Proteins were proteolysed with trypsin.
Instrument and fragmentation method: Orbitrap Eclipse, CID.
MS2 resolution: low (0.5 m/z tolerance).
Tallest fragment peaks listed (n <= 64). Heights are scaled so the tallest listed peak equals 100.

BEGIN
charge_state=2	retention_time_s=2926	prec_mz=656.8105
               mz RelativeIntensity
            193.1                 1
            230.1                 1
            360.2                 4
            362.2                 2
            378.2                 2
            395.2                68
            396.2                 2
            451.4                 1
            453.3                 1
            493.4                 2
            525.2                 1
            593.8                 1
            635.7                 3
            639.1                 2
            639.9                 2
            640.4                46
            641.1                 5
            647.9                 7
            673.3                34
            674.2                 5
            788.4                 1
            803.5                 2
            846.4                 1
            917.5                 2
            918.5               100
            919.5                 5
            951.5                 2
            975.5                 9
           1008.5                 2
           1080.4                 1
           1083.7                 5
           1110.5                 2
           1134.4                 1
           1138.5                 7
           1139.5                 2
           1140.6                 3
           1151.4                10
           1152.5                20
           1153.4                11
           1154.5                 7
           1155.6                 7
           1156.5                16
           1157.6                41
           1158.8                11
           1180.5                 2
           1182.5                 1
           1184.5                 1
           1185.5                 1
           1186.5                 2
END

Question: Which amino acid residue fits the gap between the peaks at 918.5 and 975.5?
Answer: The distance between the peaks is 57.0, which fits the residue mass of glycine (G), 57.0.

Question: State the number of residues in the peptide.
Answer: Residue count: 8.

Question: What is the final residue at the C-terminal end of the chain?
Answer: Arginine (R)

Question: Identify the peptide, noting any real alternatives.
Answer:
* [TMTpro]-GYDYDGYR - confident

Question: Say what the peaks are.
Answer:
- 378.2: y3-NH3
- 395.2: y3
- 396.2: y3 isotope
- 640.4: b3
- 647.9: parent-H2O++
- 673.3: y5
- 674.2: y5 isotope
- 803.5: b4
- 918.5: b5
- 919.5: b5 isotope
- 975.5: b6
- 1110.5: a7
- 1138.5: b7
- 1139.5: b7 isotope

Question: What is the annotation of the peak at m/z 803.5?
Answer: Ion b4 is the peak at m/z 803.5: the first 4 residues (GYDY), charge 1+.

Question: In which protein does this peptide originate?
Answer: Serine/arginine-rich splicing factor 1 (Srsf1, Q6PDM2), residues 76 to 83.

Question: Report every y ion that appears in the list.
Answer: y3 and y5.